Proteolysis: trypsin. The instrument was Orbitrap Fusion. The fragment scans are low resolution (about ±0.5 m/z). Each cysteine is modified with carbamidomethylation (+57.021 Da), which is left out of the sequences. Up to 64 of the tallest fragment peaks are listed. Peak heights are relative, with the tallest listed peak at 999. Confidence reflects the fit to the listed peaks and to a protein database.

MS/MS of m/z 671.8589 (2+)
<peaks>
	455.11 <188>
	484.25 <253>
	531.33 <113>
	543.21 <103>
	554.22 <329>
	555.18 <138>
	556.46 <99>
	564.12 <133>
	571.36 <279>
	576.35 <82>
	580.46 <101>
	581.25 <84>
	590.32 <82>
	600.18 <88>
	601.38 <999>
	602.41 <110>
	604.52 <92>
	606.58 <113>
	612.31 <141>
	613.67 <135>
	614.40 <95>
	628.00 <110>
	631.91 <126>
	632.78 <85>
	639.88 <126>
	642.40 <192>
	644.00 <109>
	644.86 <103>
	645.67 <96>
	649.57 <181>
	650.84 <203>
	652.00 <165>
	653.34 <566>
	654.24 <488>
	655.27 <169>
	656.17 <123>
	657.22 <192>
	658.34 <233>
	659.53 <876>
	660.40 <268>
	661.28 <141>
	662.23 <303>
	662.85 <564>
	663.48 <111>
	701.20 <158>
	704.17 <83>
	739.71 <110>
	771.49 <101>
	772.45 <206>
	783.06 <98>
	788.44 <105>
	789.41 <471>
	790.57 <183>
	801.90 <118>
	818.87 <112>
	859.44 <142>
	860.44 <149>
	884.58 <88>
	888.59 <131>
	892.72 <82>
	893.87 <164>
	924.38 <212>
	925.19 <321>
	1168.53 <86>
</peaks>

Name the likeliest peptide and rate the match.
[Gln->pyro-Glu]-QGSAQVFASPLVR, confident, 99%

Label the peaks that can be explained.
* 455.11 = b5
* 484.25 = y4
* 554.22 = b6
* 555.18 = b6 isotope
* 571.36 = y5
* 642.40 = y6
* 662.85 = precursor-H2O++
* 701.20 = b7
* 789.41 = y7
* 790.57 = y7 isotope
* 859.44 = b9
* 888.59 = y8
* 1168.53 = b12

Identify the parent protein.
PsbP C-terminal domain-containing protein (KP509_39G037400, A0A8T2Q0H8), residues 172 to 184.

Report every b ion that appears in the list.
b5, b6, b7, b9 and b12.

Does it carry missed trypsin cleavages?
It has none.

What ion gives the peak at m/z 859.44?
The ion at m/z 859.44 is b9, corresponding to the first 9 residues (QGSAQVFAS), charge 1+.